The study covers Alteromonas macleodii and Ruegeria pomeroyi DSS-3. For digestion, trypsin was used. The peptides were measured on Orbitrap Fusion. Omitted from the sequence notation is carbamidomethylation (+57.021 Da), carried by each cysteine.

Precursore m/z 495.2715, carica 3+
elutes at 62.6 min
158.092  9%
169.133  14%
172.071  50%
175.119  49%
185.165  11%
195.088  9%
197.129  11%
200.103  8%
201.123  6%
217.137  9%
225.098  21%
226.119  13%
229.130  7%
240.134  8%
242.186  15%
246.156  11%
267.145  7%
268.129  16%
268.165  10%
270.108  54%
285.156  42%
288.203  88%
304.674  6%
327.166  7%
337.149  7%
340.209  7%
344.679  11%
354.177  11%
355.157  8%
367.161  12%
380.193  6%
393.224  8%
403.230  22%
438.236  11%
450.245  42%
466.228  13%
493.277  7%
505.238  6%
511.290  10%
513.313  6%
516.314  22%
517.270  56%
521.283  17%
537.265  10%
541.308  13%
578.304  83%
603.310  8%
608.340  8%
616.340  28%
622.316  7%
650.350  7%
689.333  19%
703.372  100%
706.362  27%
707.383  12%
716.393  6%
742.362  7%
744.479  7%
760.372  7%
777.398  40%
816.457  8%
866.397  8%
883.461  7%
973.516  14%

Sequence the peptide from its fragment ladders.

The precursor sits at m/z 495.2715 with charge 3+, so the neutral mass is 1482.793 Da.

y series from the C-terminal end, starting value H2O + H+ (19.018):
y1 175.119: +156.101 = R
y2 246.156: +71.037 = A
y3 393.224: +147.068 = F
y4 450.245: +57.021 = G
y5 521.283: +71.038 = A
y6 578.304: +57.021 = G
y7 706.362: +128.058 = Q
y8 777.398: +71.036 = A
y10 973.516: +196.118 = a gap, perhaps P + V
From the final y ion to the full peptide (MH+): 510.28 = a gap (residues unknown)

b series read N-terminus first; origin at a proton (1.007):
b2 242.186: +241.179 = a gap, perhaps K + L/I
b(n) 511.290: +269.104 = a gap (residues unknown)
b(n) 608.340: +97.050 = P

b 608.340 plus y 777.398 differs from the neutral mass plus two protons by 99.07 = V

What the steps support is [gap 241.179][gap 269.104]PVAQGAGFAR; they leave the rest open.

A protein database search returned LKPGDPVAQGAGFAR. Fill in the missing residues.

241.179 = LK (calculated 241.179)
269.104 = PGD (calculated 269.101)
The whole peptide comes to 1482.794 Da, against 1482.793 measured.

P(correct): 0.99
Interpreted peaks: 158.09: y1-NH3, 175.12: y1, 229.13: y2-NH3, 242.19: b2, 246.16: y2, 268.17: internal PVA, 270.11: internal PGD, 304.67: b6(2+), 367.16: internal PGDP, 393.22: y3, 450.25: y4, 466.23: internal PGDPV, 493.28: b5-H2O, 511.29: b5, 521.28: y5, 537.27: internal PGDPVA, 578.30: y6, 608.34: b6, 689.33: y7-NH3, 706.36: y7, 760.37: y8-NH3, 777.40: y8, 973.52: y10